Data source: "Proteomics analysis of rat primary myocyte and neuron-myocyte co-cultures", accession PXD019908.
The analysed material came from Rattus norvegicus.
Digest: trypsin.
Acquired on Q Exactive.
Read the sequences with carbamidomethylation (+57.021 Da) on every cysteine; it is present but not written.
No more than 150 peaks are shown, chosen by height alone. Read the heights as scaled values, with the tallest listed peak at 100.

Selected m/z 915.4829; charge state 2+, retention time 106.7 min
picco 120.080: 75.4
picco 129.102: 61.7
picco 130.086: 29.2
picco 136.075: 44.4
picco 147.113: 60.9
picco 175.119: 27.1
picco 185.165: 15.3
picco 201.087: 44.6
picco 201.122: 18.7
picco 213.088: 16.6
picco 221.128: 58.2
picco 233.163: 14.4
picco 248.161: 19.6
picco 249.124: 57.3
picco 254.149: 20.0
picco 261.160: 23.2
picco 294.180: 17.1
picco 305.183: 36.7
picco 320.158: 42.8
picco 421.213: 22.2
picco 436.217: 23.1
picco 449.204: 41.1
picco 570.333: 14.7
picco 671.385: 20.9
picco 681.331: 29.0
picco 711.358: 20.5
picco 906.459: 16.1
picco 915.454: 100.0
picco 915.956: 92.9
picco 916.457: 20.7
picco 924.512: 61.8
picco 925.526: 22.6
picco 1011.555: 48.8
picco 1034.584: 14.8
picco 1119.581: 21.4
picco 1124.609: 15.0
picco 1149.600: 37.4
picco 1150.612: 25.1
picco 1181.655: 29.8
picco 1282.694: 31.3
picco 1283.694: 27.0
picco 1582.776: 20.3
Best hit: TFAEVTGLSPGVTYLFK [high, 99%]
Modifications: none; Precursor error: -5.4 ppm; Share of listed intensity explained: 60%; Bond coverage: 11 of 16; Termini: one end was not made by the enzyme; Order not shown by the fragments: T1-F2, G7-L8, P10-V12, Y14-L15
Assigned peaks:
mz,ion
120.080,immonium F
924.512,y(8)
129.102,y(1)-H2O
147.113,y(1)
221.128,a(2)
249.124,b(2)
1011.555,y(9)
201.087,internal-AE
136.075,immonium Y
320.158,b(3)
449.204,b(4)
1282.694,y(12)
1181.655,y(11)
130.086,y(1)-NH3
1283.694,y(12) M+1
261.160,internal-LF
671.385,y(5)
254.149,internal-PGV
201.122,internal-VT
294.180,y(2)
906.459,b(9)
570.333,y(4)
233.163,internal-LF-CO